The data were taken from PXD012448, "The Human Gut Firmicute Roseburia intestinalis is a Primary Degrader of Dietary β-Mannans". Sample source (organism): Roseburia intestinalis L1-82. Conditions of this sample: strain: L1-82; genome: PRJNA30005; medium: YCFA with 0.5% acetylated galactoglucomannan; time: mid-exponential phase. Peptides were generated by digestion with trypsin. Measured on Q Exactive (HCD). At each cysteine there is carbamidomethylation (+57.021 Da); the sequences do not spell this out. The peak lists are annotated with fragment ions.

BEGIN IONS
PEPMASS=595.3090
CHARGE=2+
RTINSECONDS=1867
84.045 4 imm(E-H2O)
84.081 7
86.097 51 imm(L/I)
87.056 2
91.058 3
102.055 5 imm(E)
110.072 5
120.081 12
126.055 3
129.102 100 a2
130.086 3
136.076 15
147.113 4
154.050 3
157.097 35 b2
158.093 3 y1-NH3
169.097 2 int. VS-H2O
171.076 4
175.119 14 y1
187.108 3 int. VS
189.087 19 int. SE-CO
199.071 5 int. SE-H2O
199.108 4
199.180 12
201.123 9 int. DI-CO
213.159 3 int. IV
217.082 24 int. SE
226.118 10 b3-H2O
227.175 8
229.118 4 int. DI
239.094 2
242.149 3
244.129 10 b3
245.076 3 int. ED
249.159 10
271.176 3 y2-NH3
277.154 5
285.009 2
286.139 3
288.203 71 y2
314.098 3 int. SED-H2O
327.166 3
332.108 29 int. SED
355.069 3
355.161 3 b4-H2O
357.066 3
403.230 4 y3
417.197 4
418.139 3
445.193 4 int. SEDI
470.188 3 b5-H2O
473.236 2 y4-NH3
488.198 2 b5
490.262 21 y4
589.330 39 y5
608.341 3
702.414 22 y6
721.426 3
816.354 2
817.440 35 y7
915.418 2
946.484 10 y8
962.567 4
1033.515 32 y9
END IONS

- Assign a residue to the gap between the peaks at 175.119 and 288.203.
  Peak-to-peak difference 113.084; matches leucine or isoleucine (L/I), residue mass 113.084.

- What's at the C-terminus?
  Arginine, i.e. R.

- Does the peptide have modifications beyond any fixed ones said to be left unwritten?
  The answer is no.

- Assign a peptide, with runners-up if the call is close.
  GVSEDIVSDLR - very high

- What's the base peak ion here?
  The ion at m/z 129.102 is a2, corresponding to the first 2 residues (GV), charge 1+, minus CO.

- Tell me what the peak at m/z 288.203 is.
  m/z 288.203: y2, the last 2 residues (LR), charge 1+.

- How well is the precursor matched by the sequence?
  By calculation the m/z is 595.3066, which means an error of +4.0 ppm.